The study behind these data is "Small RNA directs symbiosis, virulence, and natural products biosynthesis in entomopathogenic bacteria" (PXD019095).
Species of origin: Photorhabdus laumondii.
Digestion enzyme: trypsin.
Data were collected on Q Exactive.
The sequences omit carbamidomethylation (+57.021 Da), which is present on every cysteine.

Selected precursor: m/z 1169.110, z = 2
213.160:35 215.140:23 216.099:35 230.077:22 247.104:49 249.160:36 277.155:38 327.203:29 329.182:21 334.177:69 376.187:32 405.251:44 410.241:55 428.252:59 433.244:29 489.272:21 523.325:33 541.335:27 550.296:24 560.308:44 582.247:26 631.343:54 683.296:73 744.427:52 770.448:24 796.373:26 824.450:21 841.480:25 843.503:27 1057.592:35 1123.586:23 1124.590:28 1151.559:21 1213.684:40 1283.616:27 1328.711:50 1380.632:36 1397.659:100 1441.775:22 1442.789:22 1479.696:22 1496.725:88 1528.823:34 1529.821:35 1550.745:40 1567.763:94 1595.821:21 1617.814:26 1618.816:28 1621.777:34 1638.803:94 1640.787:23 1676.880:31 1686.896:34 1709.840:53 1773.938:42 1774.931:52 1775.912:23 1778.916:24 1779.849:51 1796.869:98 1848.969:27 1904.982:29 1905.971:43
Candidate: YIGVMSGTSLDGVDVVLAAINDK 0.99
PTMs: none | Elemental formula: C102H169N25O35S | Backbone bonds with an ion: 16 of 22 | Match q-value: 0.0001 | Observed mass: 2336.205 Da | Order taken from the database: Y1-I2, G7-T8, G12-V13, D14-V15, N21-K23
Annotated peaks: 249.16 (a2), 277.16 (b2), 334.18 (b3), 376.19 (y3), 405.25 (a4), 433.24 (b4), 489.27 (y4), 560.31 (y5), 631.34 (y6), 744.43 (y7), 843.50 (y8), 1057.59 (y10), 1213.68 (y12), 1328.71 (y13), 1441.78 (y14), 1442.79 (y14+i), 1528.82 (y15), 1529.82 (y15+i), 1686.90 (y17), 1773.94 (y18), 1774.93 (y18+i), 1775.91 (y18+2i), 1848.97 (b19), 1904.98 (y19), 1905.97 (y19+i)